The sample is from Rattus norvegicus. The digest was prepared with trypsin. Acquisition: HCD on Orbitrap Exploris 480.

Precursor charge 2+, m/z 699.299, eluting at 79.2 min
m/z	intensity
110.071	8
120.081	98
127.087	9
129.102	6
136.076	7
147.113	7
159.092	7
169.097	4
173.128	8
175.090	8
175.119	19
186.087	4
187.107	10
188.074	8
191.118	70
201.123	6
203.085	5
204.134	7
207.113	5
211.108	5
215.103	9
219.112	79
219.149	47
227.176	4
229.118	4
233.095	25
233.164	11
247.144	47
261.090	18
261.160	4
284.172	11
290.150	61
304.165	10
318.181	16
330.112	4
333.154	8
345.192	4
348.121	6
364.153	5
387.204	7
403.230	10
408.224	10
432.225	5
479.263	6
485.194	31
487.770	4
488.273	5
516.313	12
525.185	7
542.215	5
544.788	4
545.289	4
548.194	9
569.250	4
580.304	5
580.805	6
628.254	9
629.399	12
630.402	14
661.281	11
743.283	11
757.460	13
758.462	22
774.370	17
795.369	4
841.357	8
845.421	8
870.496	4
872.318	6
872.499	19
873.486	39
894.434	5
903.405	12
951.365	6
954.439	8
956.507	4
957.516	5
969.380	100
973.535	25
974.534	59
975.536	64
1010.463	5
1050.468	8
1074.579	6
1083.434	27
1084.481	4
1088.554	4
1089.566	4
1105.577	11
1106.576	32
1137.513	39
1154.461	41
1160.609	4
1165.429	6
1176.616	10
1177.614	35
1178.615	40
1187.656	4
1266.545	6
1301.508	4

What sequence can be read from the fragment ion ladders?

A neutral mass of 1396.583 Da follows from the precursor at m/z 699.299 with charge 2+.

y series, C-terminal end first, starting from the mass of water plus a proton (19.018):
y1 147.113: +128.095 = K
y2 284.172: +137.059 = H
y4 548.194: +264.022 = a gap that fits C(+45.99) + D (order open)
y5 661.281: +113.087 = L/I
y6 774.370: +113.089 = L/I
y7 903.405: +129.035 = E
y8 1050.468: +147.063 = F
y9 1137.513: +87.045 = S
y10 1266.545: +129.032 = E
From the end of the y ladder to the whole peptide (MH+): 131.05 = M

b ladder, read from the N-terminal end, beginning with a proton (1.007):
b2 261.090: +260.083 = a gap that fits E + M (order open)
b3 348.121: +87.031 = S

So far the sequence reads MESFELL[gap 264.022]HK, with masses in place of the unread parts. L = Leu or Ile.

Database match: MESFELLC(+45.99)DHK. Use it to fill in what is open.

264.022: C(+45.99)D, 264.024 by calculation
The peptide's calculated mass is 1396.583 Da.

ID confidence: almost certain, 99%
Ions assigned:
  110.071 Imm-H
  120.081 Imm-F
  129.102 y1-H2O
  147.113 y1
  233.095 a2
  261.090 b2
  284.172 y2
  330.112 b3-H2O
  348.121 b3
  548.194 y4
  569.250 y9++
  661.281 y5
  774.370 y6
  903.405 y7
  1050.468 y8
  1137.513 y9
  1266.545 y10